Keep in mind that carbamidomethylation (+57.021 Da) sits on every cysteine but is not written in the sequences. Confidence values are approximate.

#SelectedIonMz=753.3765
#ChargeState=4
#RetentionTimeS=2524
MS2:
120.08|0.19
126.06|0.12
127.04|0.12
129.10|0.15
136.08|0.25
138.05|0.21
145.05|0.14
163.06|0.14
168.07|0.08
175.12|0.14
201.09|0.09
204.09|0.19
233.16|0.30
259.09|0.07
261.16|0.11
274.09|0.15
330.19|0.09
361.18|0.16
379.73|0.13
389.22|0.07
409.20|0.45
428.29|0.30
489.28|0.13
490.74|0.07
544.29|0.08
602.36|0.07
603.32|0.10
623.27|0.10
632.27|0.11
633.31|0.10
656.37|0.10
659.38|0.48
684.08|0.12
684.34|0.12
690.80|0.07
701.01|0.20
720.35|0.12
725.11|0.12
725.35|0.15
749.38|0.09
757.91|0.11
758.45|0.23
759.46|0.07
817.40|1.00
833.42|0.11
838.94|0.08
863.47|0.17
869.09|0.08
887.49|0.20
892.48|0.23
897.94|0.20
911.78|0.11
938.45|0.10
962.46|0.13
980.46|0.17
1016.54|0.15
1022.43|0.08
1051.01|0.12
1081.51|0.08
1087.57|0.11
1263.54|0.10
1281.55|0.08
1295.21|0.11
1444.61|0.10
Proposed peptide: LFQQQKHPQGSLDTGEEAEEVGLKGER
Posterior probability: 99%
Modifications: none
Molecular formula: C128H204N38O46
Cleavages seen: 16 of 26
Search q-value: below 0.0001
Taxon: Homo sapiens
Neutral mass: 3009.477 Da
Stretches of unproven order: Q4-H7, P8-Q9, G10-G15, G25-E26
Assignments:
659.38 y6
233.16 a2
892.48 b7-H2O
758.45 y7
887.49 y8
897.94 b16²⁺
701.01 y20³⁺
120.08 F immonium
361.18 y3
1016.54 y9
725.35 y26⁴⁺ iso1
175.12 y1
379.73 y7²⁺
962.46 b17²⁺
489.28 y4
725.11 y26⁴⁺
1051.01 y20²⁺
833.42 b15²⁺
1087.57 y10
261.16 b2
938.45 y18²⁺
330.19 y6²⁺
544.29 y10²⁺
602.36 y5
389.22 b3

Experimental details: The specimen is from Homo sapiens. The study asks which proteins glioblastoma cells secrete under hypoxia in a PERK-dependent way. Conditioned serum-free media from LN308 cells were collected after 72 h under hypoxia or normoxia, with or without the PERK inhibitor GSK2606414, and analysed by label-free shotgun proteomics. Sample conditions: strain: LN308 glioblastoma cell line; material: conditioned medium (secretome); medium: serum-free DMEM; extract: ethanol-precipitated proteins, tryptic digest. Enzyme: trypsin. MS instrument: Q Exactive | fragmentation: HCD.